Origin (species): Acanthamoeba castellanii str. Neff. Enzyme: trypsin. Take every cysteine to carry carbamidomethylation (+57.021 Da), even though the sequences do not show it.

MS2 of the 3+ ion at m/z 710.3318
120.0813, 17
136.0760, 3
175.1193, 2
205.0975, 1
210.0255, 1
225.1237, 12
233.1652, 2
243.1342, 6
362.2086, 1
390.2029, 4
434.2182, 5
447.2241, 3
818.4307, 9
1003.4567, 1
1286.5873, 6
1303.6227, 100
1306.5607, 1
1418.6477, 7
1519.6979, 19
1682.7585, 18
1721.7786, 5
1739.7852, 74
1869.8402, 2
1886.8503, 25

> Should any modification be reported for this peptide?
Affirmative: acetylation on the N-terminus.

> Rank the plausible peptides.
[Acetyl]-SLFGYTDPWSDLRDMQR, probability 99%

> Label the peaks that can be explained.
175.1193 [y1] | 434.2182 [y3] | 818.4307 [y6] | 1303.6227 [y10] | 1418.6477 [y11] | 1519.6979 [y12] | 1682.7585 [y13] | 1739.7852 [y14] | 1886.8503 [y15] | 243.1342 [b2] | 390.2029 [b3] | 447.2241 [b4] | 1003.4567 [y8-NH3] | 1286.5873 [y10-NH3] | 1721.7786 [y14-H2O] | 1869.8402 [y15-NH3] | 225.1237 [b2-H2O] | 362.2086 [a3] | 205.0975 [internal FG] | 120.0813 [Imm-F] | 136.0760 [Imm-Y]

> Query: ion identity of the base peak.
m/z 1303.6227 is assigned as y10, that is, the last 10 residues (PWSDLRDMQR), charge 1+.